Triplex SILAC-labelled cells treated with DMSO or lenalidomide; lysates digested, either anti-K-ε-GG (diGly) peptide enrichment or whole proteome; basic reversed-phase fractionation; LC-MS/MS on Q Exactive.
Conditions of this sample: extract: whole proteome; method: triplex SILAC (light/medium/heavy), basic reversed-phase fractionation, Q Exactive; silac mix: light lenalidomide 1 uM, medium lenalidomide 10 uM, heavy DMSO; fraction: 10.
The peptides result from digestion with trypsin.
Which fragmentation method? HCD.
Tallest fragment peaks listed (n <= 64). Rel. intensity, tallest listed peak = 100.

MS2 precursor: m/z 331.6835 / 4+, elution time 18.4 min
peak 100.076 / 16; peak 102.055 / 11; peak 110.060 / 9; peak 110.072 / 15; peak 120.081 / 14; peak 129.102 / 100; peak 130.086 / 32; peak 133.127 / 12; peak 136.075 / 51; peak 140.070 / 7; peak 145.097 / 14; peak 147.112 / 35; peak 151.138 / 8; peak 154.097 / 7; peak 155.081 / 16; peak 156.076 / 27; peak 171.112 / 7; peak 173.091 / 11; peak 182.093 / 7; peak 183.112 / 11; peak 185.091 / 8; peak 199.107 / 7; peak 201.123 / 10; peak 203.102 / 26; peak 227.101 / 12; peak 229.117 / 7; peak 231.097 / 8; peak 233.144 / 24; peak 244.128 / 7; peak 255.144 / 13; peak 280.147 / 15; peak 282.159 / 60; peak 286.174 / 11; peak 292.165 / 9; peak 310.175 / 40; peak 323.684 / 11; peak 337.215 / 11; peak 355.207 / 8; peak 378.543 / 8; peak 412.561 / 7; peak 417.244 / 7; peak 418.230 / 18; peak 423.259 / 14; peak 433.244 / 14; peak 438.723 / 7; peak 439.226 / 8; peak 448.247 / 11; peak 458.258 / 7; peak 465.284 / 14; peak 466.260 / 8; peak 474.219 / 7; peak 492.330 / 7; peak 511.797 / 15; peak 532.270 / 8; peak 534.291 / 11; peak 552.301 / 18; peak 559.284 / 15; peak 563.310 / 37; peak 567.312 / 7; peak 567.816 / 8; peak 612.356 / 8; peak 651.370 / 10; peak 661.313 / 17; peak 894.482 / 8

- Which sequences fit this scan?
  ATEKDKVEIYK (confident)

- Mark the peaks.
  102.06 [E immonium], 129.10 [y1-H2O], 130.09 [y1-NH3], 136.08 [Y immonium], 145.10 [a2], 147.11 [y1], 155.08 [b2-H2O], 173.09 [b2], 292.17 [y2-H2O], 310.18 [y2], 418.23 [y10+++], 423.26 [y3], 474.22 [internal TEKD], 511.80 [y8++], 534.29 [y4-H2O], 552.30 [y4], 567.31 [y9-H2O++], 567.82 [y9-H2O++ 13C], 651.37 [y5], 894.48 [y7]

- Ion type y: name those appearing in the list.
  y1, y2, y3, y4, y5, y7, y8 and y10.

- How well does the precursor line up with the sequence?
  Theoretical m/z = 331.6843, thus error = -2.5 ppm.

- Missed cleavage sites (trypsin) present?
  Count: 2. Location: after K4 and K6.

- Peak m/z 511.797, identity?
  That peak, m/z 511.797, is y8++: the last 8 residues (KDKVEIYK), charge 2+.